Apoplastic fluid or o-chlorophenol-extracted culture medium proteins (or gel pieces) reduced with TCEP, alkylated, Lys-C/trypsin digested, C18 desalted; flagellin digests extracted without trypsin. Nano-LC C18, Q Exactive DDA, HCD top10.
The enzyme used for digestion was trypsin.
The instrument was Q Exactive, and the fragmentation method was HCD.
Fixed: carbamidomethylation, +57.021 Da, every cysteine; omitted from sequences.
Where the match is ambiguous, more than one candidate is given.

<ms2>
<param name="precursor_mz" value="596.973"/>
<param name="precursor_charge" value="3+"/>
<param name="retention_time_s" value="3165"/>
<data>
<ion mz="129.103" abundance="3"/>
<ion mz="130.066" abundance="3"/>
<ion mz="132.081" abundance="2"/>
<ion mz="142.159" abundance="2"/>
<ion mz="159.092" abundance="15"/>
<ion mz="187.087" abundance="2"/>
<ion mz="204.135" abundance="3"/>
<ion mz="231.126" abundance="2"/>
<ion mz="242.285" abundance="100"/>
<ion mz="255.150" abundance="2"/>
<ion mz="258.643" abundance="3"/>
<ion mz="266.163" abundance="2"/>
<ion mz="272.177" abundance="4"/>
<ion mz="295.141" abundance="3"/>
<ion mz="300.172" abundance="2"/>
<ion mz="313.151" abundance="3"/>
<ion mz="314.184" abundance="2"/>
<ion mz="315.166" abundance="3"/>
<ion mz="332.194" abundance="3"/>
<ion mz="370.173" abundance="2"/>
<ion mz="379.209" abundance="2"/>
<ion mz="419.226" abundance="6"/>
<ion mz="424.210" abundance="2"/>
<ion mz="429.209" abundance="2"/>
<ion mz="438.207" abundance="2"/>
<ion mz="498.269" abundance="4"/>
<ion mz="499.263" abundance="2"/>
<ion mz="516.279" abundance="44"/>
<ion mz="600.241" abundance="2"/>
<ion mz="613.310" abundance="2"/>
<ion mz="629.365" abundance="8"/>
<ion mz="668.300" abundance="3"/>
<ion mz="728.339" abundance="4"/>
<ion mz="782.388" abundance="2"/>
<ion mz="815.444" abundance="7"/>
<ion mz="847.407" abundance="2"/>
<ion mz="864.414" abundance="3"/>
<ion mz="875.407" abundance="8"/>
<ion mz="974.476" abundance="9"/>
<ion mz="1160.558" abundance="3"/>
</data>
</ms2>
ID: KHEFADFVWLPSQGK
How sure: 0.99
Other contenders: none close
Modifications: none | Explained intensity: 53% | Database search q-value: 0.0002 | Precursor neutral mass: 1787.897 Da | Order not shown by the fragments: K1-H2, E3-A5, G14-K15
Peaks accounted for: 129.103 [y(1)-H2O] | 159.092 [W immonium] | 204.135 [y(2)] | 258.643 [y(5)^2] | 266.163 [b(2)] | 272.177 [internal-WL-CO] | 295.141 [internal-PSQ-H2O] | 300.172 [internal-WL] | 313.151 [internal-PSQ] | 314.184 [y(3)-H2O] | 315.166 [y(3)-NH3] | 332.194 [y(3)] | 370.173 [internal-PSQG] | 419.226 [y(4)] | 438.207 [b(7)^2] | 498.269 [y(5)-H2O] | 516.279 [y(5)] | 613.310 [b(5)] | 629.365 [y(6)] | 728.339 [b(6)] | 815.444 [y(7)] | 847.407 [a(7)] | 875.407 [b(7)] | 974.476 [b(8)] | 1160.558 [b(9)]